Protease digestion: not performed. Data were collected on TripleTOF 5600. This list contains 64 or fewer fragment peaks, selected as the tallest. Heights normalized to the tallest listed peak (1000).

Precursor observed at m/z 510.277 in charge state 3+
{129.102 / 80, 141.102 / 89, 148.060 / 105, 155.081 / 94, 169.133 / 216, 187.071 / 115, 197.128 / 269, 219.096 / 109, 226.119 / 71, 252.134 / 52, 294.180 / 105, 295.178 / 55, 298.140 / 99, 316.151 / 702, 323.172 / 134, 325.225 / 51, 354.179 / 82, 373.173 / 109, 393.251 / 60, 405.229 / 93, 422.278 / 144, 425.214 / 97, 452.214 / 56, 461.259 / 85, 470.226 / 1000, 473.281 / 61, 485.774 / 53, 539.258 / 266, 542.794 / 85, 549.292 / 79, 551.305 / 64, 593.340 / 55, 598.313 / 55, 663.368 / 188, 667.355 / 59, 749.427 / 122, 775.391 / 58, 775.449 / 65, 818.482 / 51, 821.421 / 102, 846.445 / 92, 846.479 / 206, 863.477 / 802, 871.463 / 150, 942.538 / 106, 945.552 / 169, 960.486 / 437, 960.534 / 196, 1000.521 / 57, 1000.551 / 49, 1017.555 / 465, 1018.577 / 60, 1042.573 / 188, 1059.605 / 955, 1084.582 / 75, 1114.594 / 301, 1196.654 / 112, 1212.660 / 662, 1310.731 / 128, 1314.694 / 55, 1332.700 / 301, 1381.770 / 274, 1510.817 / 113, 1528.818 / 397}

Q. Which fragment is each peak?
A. 148.060 y(1) | 155.081 int(PG) | 169.133 a(2) | 197.128 b(2) | 219.096 y(2) | 226.119 int(PGA) | 252.134 int(PGP) | 294.180 b(3) | 298.140 y(3)-H2O | 316.151 y(3) | 323.172 int(PGPA) | 325.225 int(PVK) | 354.179 int(AANP) | 373.173 y(4) | 393.251 b(4) | 422.278 int(PPVK) | 425.214 int(PGAGAA) | 452.214 y(5)-H2O | 470.226 y(5) | 473.281 b(11)++ | 945.552 b(11) | 1042.573 b(12)-NH3 | 1059.605 b(12) | 1196.654 b(14)-NH3 | 1310.731 b(15) | 1314.694 y(15)-H2O | 1332.700 y(15) | 1381.770 b(16) | 1528.818 precursor

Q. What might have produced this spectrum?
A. VPPVKPGAGAANPGPAE (prob. 0.99)

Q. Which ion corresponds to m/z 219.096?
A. The identity of the m/z 219.096 peak is y(2): the last 2 residues (AE), charge 1+.

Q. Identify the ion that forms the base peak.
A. m/z 470.226 is labelled y(5), which refers to the last 5 residues (PGPAE), charge 1+.

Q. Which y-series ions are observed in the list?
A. y1, y2, y3, y4, y5 and y15.

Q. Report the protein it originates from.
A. Disintegrin and metalloproteinase domain-containing protein 8 (ADAM8, P78325), residues 783 to 799.